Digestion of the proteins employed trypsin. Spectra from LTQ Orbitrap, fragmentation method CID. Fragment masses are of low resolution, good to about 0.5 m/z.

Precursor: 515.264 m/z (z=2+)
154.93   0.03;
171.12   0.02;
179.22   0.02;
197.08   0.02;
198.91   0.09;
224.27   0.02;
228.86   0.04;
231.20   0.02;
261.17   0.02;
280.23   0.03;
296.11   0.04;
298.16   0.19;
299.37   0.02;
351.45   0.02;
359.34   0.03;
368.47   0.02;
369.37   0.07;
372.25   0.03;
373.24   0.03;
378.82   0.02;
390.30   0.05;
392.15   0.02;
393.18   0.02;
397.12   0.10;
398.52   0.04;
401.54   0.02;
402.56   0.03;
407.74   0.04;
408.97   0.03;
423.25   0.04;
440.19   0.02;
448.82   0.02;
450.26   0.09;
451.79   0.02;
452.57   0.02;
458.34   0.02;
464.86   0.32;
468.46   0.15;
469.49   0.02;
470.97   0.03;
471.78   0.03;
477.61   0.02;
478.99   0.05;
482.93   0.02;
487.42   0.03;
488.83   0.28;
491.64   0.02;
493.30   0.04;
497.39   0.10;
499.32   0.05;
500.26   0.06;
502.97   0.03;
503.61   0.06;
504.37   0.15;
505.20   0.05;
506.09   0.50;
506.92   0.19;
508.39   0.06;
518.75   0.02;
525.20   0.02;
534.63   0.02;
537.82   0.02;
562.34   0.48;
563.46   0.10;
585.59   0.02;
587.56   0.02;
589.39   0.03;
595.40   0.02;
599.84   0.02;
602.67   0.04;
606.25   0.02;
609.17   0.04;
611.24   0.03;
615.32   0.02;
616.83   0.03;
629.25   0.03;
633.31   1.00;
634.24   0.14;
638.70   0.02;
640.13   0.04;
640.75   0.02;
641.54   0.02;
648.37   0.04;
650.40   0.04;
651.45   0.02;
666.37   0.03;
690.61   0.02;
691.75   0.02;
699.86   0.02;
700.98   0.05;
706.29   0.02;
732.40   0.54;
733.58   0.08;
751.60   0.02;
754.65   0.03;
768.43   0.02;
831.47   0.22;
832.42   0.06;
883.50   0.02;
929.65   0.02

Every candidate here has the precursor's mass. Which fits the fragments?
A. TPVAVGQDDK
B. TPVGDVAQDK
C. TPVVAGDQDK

C

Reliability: 99%
Peak identities: 171.12 (a2+); 198.91 (b2+); 280.23 (b3-H2O+); 298.16 (b3+); 369.37 (a4+); 372.25 (y3-H2O+); 390.30 (y3+); 397.12 (b4+); 450.26 (b5-H2O+); 464.86 (y9++); 468.46 (b5+); 469.49 (b5+ M+1); 497.39 (a6+); 506.09 (p-H2O++); 562.34 (y5+); 563.46 (y5+ M+1); 615.32 (y6-H2O+); 633.31 (y6+); 634.24 (y6+ M+1); 732.40 (y7+); 733.58 (y7+ M+1); 831.47 (y8+); 832.42 (y8+ M+1); 883.50 (b9+)